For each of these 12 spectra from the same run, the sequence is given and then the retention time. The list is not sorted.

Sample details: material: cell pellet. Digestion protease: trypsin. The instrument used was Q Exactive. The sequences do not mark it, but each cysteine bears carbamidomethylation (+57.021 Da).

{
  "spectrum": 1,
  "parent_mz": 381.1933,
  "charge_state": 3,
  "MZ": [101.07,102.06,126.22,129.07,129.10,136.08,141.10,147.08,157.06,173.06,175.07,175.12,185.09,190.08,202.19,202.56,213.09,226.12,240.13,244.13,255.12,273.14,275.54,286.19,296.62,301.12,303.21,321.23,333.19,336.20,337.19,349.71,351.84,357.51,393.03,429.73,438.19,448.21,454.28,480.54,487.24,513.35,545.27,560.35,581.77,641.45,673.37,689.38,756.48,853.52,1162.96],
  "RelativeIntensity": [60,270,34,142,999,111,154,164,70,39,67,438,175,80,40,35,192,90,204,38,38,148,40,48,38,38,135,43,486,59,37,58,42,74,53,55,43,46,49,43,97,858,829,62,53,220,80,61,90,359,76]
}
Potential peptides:
  APDGQKPDGTR | very high, 99%
Labelled peaks: {"y(1) +R": 175.12, "y(3) +GT": 333.19, "y(4) +D": 448.21, "y(5) +P": 545.27, "y(5)(2+)": 273.14, "y(6) +K": 673.37, "y(6)(2+)": 337.19, "y(8)(2+) +GQ": 429.73, "y(9)(2+) +D": 487.24, "y(10)(3+) +P": 357.51, "a(2)": 141.10, "int. DGQ": 301.12, "Imm-Q": 101.07}
Eluted at 13.2 min

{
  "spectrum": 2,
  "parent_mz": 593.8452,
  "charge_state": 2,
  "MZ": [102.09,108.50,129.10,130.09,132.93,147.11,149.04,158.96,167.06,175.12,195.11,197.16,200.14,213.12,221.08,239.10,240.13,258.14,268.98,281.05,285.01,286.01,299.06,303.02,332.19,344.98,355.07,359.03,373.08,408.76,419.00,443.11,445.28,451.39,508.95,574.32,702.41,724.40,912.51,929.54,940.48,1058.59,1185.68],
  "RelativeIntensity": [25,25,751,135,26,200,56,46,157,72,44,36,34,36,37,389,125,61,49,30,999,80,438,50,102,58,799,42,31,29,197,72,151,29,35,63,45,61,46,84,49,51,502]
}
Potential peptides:
  KENLKELGQK | very high, 99%
Labelled peaks: {"y(1) +K": 147.11, "y(3) +GQ": 332.19, "y(4) +L": 445.28, "y(5) +E": 574.32, "y(6) +K": 702.41, "y(8) +NL": 929.54, "y(9) +E": 1058.59, "b(2) +KE": 258.14, "b(8)": 912.51, "y(1)-H2O": 129.10, "y(1)-NH3": 130.09, "b(2)-H2O": 240.13, "b(6)-H2O": 724.40}
Eluted at 18.6 min

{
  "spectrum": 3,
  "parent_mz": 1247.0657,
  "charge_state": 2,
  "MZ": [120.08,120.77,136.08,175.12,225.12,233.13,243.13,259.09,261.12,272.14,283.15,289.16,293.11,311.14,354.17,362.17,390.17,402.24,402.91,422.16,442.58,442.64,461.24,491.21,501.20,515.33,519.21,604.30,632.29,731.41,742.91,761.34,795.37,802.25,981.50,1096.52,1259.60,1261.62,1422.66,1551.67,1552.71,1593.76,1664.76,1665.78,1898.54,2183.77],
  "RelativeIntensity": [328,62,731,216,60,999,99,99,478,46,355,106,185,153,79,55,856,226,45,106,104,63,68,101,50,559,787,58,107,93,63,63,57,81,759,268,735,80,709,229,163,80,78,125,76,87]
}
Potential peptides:
  FYPYEELEYYDSYTDILNR | very high, 99%
Labelled peaks: {"y(1) +R": 175.12, "y(2) +N": 289.16, "y(3) +L": 402.24, "y(4) +I": 515.33, "y(6) +TD": 731.41, "y(8) +SY": 981.50, "y(9) +D": 1096.52, "y(10) +Y": 1259.60, "y(11) +Y": 1422.66, "y(13) +LE": 1664.76, "b(2) +FY": 311.14, "y(2)-NH3": 272.14, "a(2)": 283.15, "int. EL-H2O": 225.12, "int. YP-CO": 233.13, "int. EL": 243.13, "int. EE": 259.09, "int. YP": 261.12, "int. YE": 293.11, "int. PYE": 390.17, "int. YEE": 422.16, "int. PYEE": 519.21, "int. PYEEL": 632.29, "int. PYEELE": 761.34, "Imm-F": 120.08, "Imm-Y": 136.08}
Eluted at 77.7 min

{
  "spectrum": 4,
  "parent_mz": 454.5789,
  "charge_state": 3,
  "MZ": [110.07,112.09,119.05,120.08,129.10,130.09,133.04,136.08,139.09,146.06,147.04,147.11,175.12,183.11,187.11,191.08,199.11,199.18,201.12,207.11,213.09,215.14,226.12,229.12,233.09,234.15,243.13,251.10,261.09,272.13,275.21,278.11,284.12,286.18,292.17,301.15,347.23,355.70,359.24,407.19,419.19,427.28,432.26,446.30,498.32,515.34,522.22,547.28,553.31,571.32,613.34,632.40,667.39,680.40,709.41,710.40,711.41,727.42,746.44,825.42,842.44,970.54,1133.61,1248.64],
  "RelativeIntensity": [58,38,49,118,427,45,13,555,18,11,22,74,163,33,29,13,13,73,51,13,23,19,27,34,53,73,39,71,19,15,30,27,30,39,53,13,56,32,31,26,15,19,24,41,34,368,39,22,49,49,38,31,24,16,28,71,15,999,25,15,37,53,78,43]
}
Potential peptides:
  IDYKDPDALRR | very high, 99%
Labelled peaks: {"y(1) +R": 175.12, "y(4) +ALR": 515.34, "y(6) +PD": 727.42, "y(7) +D": 842.44, "y(8) +K": 970.54, "y(9) +Y": 1133.61, "y(10) +D": 1248.64, "b(2) +ID": 229.12, "y(3)-NH3": 427.28, "y(4)-NH3": 498.32, "y(5)-NH3": 613.34, "y(6)-H2O": 709.41, "y(6)-NH3": 710.40, "y(6)-NH3(2+)": 355.70, "y(7)-NH3": 825.42, "a(2)": 201.12, "int. DP": 213.09, "int. PDA": 284.12, "int. YK": 292.17, "int. DYK": 407.19, "int. DYKD": 522.22, "int. PDALR": 553.31, "Imm-R-NH3": 112.09, "Imm-Y": 136.08}
Looks chimeric with: YNSVVLSK/2 at m/z 455.26, with y(1) 147.11, y(2) 234.15, b(2) 278.11, y(3) 347.23, y(4) 446.30, y(6) 632.40, y(7) 746.44
Eluted at 29.2 min

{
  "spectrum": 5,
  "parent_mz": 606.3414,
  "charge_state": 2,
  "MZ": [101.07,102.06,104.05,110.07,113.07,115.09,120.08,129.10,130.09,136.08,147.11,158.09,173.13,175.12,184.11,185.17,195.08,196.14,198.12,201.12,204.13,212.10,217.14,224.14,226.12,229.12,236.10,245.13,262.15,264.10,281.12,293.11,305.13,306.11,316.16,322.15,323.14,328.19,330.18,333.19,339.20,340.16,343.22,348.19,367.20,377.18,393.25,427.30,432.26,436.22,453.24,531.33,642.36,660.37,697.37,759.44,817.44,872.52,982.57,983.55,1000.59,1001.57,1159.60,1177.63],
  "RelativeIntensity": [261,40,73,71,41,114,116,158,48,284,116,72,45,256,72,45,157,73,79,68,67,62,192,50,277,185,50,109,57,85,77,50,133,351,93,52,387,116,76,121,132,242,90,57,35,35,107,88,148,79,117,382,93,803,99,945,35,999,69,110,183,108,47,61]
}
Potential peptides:
  NPQLVEVVASR | very high, 99%
Labelled peaks: {"y(1) +R": 175.12, "y(2) +S": 262.15, "y(3) +A": 333.19, "y(4) +V": 432.26, "y(5) +V": 531.33, "y(6) +E": 660.37, "y(7) +V": 759.44, "y(8) +L": 872.52, "y(9) +Q": 1000.59, "b(2) +NP": 212.10, "b(3) +Q": 340.16, "b(4) +L": 453.24, "y(1)-NH3": 158.09, "y(2)-NH3": 245.13, "y(3)-NH3": 316.16, "y(6)-H2O": 642.36, "y(9)-H2O": 982.57, "y(9)-NH3": 983.55, "b(2)-NH3": 195.08, "b(3)-H2O": 322.15, "b(3)-NH3": 323.14, "b(4)-NH3": 436.22, "a(2)": 184.11, "int. PQ-CO": 198.12, "int. VE-CO": 201.12, "int. PQ": 226.12, "int. VE": 229.12, "int. VEV": 328.19, "int. PQL": 339.20, "Imm-Q": 101.07, "Imm-E": 102.06}
Eluted at 42.7 min

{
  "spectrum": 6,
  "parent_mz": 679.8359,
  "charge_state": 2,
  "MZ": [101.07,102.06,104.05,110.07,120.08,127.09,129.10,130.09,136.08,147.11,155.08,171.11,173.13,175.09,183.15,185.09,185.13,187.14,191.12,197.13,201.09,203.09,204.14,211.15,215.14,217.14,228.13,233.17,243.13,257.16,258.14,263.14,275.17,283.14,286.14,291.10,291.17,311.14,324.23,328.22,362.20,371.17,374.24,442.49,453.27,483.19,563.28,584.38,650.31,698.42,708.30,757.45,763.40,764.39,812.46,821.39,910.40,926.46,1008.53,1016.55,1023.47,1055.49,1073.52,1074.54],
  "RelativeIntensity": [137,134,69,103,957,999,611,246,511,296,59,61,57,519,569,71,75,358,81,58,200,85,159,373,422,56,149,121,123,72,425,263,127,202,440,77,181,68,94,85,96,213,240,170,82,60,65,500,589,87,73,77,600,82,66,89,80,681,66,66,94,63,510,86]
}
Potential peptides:
  DGIFYISNSASGK | very high, 99%
Labelled peaks: {"y(1) +K": 147.11, "y(2) +G": 204.14, "y(3) +S": 291.17, "y(4) +A": 362.20, "y(6) +NS": 563.28, "y(7) +S": 650.31, "y(8) +I": 763.40, "y(9) +Y": 926.46, "y(10) +F": 1073.52, "b(3) +DGI": 286.14, "y(1)-H2O": 129.10, "y(1)-NH3": 130.09, "a(3)": 258.14, "Imm-F": 120.08, "Imm-Y": 136.08}
Looks chimeric with: AMGQENHAAIKPILEINANNPIVQK/4 at m/z 679.12, with b(2) 203.09, y(2) 275.17, y(3) 374.24, y(5) 584.38, y(6) 698.42, y(7) 812.46, b(10) 1023.47
Eluted at 52.3 min

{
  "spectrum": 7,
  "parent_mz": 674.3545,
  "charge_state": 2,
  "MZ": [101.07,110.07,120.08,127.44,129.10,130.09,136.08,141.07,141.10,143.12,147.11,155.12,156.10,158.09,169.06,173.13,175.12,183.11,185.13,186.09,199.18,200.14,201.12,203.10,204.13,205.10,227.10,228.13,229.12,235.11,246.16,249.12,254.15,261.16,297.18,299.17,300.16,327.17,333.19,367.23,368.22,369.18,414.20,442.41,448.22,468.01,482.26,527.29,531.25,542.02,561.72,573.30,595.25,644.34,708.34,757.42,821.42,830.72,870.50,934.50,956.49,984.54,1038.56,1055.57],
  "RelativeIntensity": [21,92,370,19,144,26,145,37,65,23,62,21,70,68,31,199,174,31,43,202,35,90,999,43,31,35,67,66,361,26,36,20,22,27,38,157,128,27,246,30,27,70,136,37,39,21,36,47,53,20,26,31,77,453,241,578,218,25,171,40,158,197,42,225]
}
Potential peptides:
  DIANLILM(ox)DSAR | very high, 99%
Labelled peaks: {"y(1) +R": 175.12, "y(2) +A": 246.16, "y(3) +S": 333.19, "y(4) +D": 448.22, "y(5) +M(ox)": 595.25, "y(6) +L": 708.34, "y(7) +I": 821.42, "y(8) +L": 934.50, "b(2) +DI": 229.12, "b(3) +A": 300.16, "b(4) +N": 414.20, "b(5) +L": 527.29, "y(1)-NH3": 158.09, "y(5)-CH4SO": 531.25, "y(6)-CH4SO": 644.34, "y(7)-CH4SO": 757.42, "y(8)-CH4SO": 870.50, "y(9)-CH4SO": 984.54, "b(10)-CH4SO": 1038.56, "a(2)": 201.12, "int. IAN": 299.17}
Eluted at 65.0 min

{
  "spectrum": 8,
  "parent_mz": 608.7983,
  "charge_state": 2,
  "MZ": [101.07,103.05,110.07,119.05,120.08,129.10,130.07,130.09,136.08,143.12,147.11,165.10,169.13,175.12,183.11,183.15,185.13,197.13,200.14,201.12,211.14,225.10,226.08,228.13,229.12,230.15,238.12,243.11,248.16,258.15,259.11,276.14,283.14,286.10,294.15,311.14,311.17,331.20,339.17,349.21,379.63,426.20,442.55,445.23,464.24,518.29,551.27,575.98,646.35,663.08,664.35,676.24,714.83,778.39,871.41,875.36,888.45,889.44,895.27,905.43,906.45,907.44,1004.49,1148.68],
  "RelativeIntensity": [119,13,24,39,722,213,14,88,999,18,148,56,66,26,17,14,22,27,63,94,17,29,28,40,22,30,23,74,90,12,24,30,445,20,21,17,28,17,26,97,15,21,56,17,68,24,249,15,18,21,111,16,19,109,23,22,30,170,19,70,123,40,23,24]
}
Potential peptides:
  YFQNISDTTK | very high, 99%
Labelled peaks: {"y(1) +K": 147.11, "y(2) +T": 248.16, "y(3) +T": 349.21, "y(4) +D": 464.24, "y(5) +S": 551.27, "y(5)(2+)": 276.14, "y(6) +I": 664.35, "y(7) +N": 778.39, "y(8) +Q": 906.45, "b(2) +YF": 311.14, "y(1)-H2O": 129.10, "y(1)-NH3": 130.09, "y(2)-H2O": 230.15, "y(3)-H2O": 331.20, "y(6)-H2O": 646.35, "y(8)-H2O": 888.45, "y(8)-NH3": 889.44, "a(2)": 283.14, "int. IS-H2O": 183.11, "int. NI-CO": 200.14, "int. IS": 201.12, "int. NI": 228.13, "int. QN": 243.11, "Imm-Q": 101.07, "Imm-F": 120.08, "Imm-Y": 136.08}
Eluted at 34.6 min

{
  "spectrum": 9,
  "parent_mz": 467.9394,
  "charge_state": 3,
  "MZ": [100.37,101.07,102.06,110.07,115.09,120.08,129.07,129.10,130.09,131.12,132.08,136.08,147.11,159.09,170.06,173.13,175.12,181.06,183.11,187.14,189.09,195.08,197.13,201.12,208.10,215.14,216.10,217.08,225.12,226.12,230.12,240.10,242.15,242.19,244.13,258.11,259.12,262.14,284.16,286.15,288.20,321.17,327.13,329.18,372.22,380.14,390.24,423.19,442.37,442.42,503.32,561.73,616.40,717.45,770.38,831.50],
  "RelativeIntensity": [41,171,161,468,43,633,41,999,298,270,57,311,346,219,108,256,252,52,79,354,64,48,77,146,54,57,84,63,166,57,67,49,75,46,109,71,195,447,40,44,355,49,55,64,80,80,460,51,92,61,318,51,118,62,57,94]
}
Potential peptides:
  IQESLNTLIKDK | very high, 99%
Labelled peaks: {"y(1) +K": 147.11, "y(2) +D": 262.14, "y(3) +K": 390.24, "y(4) +I": 503.32, "y(5) +L": 616.40, "y(6) +T": 717.45, "y(7) +N": 831.50, "b(2) +IQ": 242.15, "y(1)-H2O": 129.10, "y(1)-NH3": 130.09, "y(2)-H2O": 244.13, "y(3)-H2O": 372.22, "b(2)-NH3": 225.12, "int. LNT": 329.18, "Imm-Q": 101.07, "Imm-E": 102.06}
Eluted at 40.2 min

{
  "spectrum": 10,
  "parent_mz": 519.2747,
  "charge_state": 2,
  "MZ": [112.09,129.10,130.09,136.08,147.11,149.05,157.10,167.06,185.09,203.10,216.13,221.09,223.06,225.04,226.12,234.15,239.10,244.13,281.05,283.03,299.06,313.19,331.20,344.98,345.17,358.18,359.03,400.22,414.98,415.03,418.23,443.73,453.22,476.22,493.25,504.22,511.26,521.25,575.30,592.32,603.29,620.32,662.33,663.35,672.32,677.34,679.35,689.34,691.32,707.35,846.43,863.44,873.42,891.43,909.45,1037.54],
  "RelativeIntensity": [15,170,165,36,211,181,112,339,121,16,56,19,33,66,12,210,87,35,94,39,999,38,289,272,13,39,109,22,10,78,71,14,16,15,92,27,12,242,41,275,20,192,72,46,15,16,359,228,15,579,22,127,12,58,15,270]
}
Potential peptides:
  RSGGYVSPSK | very high, 99%
Labelled peaks: {"y(1) +K": 147.11, "y(2) +S": 234.15, "y(3) +P": 331.20, "y(4) +S": 418.23, "b(4)": 358.18, "b(5) +Y": 521.25, "b(6) +V": 620.32, "b(7) +S": 707.35, "b(9) +PS": 891.43, "y(1)-H2O": 129.10, "y(1)-NH3": 130.09, "y(2)-H2O": 216.13, "y(3)-H2O": 313.19, "y(4)-H2O": 400.22, "y(9)-H2O": 863.44, "b(5)-NH3": 504.22, "b(6)-NH3": 603.29, "b(7)-H2O": 689.34, "b(7)-H2O(2+)": 345.17, "b(9)-H2O": 873.42, "a(5)": 493.25, "a(6)": 592.32, "a(7)": 679.35, "parent": 1037.54, "Imm-R-NH3": 112.09, "Imm-Y": 136.08}
Eluted at 15.0 min

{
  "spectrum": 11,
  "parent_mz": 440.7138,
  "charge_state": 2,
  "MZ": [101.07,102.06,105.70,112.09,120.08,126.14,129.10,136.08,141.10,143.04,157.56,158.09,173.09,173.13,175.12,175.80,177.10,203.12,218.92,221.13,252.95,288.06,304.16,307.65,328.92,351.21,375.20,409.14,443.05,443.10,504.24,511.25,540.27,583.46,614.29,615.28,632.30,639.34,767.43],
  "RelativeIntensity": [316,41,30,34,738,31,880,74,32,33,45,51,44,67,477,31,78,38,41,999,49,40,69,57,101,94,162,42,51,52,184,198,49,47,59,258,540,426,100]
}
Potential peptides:
  TFQEAER | very high, 99%
Labelled peaks: {"y(1) +R": 175.12, "y(2) +E": 304.16, "y(3) +A": 375.20, "y(4) +E": 504.24, "y(5) +Q": 632.30, "y(1)-NH3": 158.09, "y(5)-H2O": 614.29, "y(5)-NH3": 615.28, "y(5)-H2O(2+)": 307.65, "a(2)": 221.13, "Imm-Q": 101.07, "Imm-E": 102.06, "Imm-R-NH3": 112.09, "Imm-F": 120.08}
Eluted at 19.5 min

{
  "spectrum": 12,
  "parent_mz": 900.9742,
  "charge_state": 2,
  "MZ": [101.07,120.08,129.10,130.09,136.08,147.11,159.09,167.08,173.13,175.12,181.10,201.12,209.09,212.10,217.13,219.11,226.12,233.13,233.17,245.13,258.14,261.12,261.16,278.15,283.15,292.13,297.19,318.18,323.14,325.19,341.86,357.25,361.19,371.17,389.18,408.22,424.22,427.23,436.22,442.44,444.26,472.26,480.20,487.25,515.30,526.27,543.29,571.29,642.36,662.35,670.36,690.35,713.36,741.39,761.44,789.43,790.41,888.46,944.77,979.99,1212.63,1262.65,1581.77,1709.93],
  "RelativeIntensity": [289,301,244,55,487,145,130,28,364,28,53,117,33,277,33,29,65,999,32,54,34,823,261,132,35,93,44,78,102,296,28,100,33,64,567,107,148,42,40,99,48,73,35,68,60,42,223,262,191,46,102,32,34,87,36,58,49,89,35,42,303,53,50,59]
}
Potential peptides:
  SIPYQPNIFAVFYNK | very high, 99%
Labelled peaks: {"y(1) +K": 147.11, "y(2) +N": 261.16, "y(3) +Y": 424.22, "y(4) +F": 571.29, "y(5) +V": 670.36, "y(6) +A": 741.39, "y(7) +F": 888.46, "y(10) +PNI": 1212.63, "b(2) +SI": 201.12, "y(1)-H2O": 129.10, "y(1)-NH3": 130.09, "y(7)-NH3(2+)": 436.22, "y(11)-NH3(2+)": 662.35, "a(2)": 173.13, "int. FAV": 318.18, "int. PNI": 325.19, "int. PYQ": 389.18, "int. PNIF": 472.26, "int. PNIFA": 543.29, "int. PNIFAV": 642.36, "int. PYQPNI": 713.36, "Imm-Q": 101.07, "Imm-F": 120.08, "Imm-Y": 136.08}
Eluted at 74.4 min